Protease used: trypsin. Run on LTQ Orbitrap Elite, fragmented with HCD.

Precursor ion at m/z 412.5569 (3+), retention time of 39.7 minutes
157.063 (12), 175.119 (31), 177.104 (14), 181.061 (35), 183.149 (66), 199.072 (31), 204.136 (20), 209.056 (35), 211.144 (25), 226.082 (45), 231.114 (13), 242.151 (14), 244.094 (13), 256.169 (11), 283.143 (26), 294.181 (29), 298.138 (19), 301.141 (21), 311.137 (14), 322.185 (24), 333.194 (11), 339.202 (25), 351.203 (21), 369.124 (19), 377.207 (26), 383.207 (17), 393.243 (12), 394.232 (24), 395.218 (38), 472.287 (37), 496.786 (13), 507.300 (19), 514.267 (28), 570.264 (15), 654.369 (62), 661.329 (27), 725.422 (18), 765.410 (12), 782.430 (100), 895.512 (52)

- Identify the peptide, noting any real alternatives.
    ENPLQFK[Carbamidomethyl]FR (prob. 90%)

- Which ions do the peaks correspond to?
  y1	175.12
b2-H2O	226.08
b2	244.09
y2	322.19
internal PLQ	339.20
y5-NH3++	383.21
y7++	496.79
y3	507.30
y4	654.37
y5-NH3	765.41
y5	782.43
y6	895.51

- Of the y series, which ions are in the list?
  y1, y2, y3, y4, y5, y6 and y7.

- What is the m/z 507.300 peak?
  That's y3 at m/z 507.300, in other words the last 3 residues (KFR), charge 1+.